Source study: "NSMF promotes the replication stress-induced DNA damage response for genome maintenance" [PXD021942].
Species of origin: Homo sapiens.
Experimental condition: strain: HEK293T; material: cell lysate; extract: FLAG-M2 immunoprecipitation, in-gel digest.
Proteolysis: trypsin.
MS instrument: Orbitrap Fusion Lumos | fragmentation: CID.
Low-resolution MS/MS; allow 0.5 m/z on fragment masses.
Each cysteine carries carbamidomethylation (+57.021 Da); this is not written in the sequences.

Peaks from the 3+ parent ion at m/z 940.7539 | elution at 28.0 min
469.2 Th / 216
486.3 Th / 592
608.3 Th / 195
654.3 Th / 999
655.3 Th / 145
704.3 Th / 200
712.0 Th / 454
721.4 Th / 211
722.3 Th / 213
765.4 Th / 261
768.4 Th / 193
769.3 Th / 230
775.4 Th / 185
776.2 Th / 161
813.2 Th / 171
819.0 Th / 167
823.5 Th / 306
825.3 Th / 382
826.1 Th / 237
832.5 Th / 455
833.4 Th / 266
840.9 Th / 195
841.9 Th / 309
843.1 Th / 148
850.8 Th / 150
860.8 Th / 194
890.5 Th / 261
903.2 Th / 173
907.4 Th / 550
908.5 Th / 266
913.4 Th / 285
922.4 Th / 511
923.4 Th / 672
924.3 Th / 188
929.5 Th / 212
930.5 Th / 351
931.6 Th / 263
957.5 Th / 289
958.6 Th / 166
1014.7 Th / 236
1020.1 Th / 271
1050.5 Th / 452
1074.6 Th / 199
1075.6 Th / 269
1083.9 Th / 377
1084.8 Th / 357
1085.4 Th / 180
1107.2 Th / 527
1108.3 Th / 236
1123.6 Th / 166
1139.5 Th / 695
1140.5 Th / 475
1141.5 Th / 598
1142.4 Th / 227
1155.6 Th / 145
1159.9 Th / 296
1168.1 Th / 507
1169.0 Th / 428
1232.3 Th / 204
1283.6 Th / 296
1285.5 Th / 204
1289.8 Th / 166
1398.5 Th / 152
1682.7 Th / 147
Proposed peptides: {"NGADHLLADAYSGHDGSPEMQPAPQNK": "99%"}
Modified residues: none | Chemical formula: C118H178N36O43S | Mass error: -6.0 ppm | Explained intensity: 59% | Bond coverage: 15 of 26 | Measured neutral mass: 2819.240 Da | Order not fixed by the main ion series: N1-A3, H5-L6, A8-D9, S12-G13, G16-S17, P18-E19, P22-A23, P24-K27
Peak annotations: {"y6": 654.3, "y10": 1139.5, "b11": 1141.5, "y4": 486.3, "b9": 907.4, "y21++": 1107.2, "y17++": 922.4, "b23++": 1168.1, "y10 isotope": 1140.5, "b17-H2O++": 832.5, "b14++": 712.0, "y20++": 1050.5, "b21++": 1083.9, "y12": 1283.6, "y18++": 957.5, "y8": 913.4, "b20++": 1020.1, "b9 isotope": 908.5, "y7-NH3": 765.4, "b15++": 769.3, "b11 isotope": 1142.4, "y4-NH3": 469.2, "b7": 721.4, "b13": 1285.5, "y23++": 1232.3, "b7-NH3": 704.3, "b6": 608.3, "y14++": 768.4, "b8-NH3": 775.4, "y24++": 1289.8, "y13": 1398.5, "y6 isotope": 655.3}